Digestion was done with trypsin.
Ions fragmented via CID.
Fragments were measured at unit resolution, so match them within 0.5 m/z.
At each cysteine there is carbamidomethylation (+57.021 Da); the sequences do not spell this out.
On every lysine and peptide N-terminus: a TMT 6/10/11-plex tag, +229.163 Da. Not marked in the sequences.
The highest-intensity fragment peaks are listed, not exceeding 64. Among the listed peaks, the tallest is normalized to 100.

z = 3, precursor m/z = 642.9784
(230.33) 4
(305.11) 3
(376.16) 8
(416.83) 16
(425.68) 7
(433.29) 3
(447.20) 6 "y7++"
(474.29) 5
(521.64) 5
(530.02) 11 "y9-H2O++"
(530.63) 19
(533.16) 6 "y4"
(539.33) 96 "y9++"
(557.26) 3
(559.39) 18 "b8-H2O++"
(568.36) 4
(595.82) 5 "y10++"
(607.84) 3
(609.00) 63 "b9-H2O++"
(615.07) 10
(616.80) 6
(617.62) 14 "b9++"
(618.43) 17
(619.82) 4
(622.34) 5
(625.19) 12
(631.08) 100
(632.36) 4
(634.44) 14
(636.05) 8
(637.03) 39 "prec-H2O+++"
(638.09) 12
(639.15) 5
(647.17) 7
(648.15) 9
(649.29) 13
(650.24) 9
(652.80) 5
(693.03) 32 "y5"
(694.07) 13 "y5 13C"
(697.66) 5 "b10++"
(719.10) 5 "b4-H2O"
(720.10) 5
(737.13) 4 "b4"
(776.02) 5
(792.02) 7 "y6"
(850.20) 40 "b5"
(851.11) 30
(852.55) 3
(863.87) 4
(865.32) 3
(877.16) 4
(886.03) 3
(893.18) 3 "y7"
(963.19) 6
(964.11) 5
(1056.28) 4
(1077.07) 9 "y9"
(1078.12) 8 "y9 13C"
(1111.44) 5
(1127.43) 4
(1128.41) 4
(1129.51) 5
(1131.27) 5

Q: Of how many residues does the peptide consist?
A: 14 residues in total.

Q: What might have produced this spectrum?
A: FWSSLPSTVCNDER, 99%

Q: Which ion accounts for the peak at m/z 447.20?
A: The peak at m/z 447.20 is assigned to y7++, which represents the last 7 residues (TVCNDER), charge 2+.

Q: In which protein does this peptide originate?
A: Glypican-4 (Gpc4, P51655), residues 399 to 412.